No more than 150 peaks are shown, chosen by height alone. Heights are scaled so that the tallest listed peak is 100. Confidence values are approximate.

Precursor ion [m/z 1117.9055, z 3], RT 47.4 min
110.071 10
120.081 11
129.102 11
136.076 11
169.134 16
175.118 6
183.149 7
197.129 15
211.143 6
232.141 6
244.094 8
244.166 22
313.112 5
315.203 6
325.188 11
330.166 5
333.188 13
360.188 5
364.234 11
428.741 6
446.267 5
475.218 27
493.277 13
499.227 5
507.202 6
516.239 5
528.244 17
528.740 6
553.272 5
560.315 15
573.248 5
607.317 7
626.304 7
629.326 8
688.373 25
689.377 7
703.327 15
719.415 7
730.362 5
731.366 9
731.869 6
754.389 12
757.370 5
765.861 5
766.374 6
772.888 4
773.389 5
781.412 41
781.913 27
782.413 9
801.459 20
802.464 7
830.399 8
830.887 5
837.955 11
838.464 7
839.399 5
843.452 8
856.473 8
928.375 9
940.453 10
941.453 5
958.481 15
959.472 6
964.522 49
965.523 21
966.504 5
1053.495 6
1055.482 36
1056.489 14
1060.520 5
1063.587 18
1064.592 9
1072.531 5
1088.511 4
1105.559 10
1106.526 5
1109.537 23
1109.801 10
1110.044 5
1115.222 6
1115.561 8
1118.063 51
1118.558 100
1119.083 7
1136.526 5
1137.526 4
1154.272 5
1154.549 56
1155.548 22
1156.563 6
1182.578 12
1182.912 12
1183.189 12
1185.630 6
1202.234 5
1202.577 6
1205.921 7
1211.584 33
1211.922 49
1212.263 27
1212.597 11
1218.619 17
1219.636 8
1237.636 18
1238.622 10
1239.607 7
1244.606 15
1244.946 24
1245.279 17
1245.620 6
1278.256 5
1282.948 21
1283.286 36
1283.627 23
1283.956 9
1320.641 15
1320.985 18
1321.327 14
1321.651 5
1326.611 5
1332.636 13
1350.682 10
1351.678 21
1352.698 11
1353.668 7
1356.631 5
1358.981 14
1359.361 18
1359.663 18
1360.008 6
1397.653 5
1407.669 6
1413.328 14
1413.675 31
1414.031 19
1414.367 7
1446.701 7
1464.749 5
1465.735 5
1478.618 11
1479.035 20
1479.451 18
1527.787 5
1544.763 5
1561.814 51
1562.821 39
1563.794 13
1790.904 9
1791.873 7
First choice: NSKGELTLDFINESELPLNC[+71.0371]VYIQNLTGR
Confidence: likely
Measured neutral mass: 3350.695 Da
Annotation:
1561.814 → y13
964.522 → y8
781.412 → y13^2
1562.821 → y13 13C
781.913 → y13^2 13C
688.373 → y6
1351.678 → y11
965.523 → y8 13C
801.459 → y7
1063.587 → y9
1237.636 → y10
1218.619 → b11
958.481 → b9
560.315 → y5
333.188 → y3
837.955 → y14^2
325.188 → int. PLN
120.081 → immonium F
136.076 → immonium Y
1105.559 → b10
731.366 → b13^2
782.413 → y13^2 13C2
1064.592 → y9 13C
1790.904 → b16
629.326 → b6
830.399 → b15-18^2
843.452 → b8
1353.668 → y23-17^2
802.464 → y7 13C
689.377 → y6 13C
838.464 → y14^2 13C
232.141 → y2
731.869 → b13^2 13C
766.374 → b14-17^2
175.118 → y1
1464.749 → y12
330.166 → int. TLD
730.362 → b7
516.239 → b5
830.887 → b15-17^2
839.399 → b15^2
446.267 → y4
773.389 → y13-17^2 13C
553.272 → b10^2
772.888 → y13-17^2
1088.511 → b10-17

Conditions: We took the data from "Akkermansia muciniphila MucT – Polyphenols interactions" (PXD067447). The sample was sourced from Akkermansia muciniphila ATCC BAA-835. Experimental condition: strain: MucT (ATCC BAA-835); material: cells; medium: basal medium; treatment: vehicle control; time: 12 h. Digestion enzyme: trypsin. Fragmentation by HCD; spectra measured on Orbitrap Exploris 480.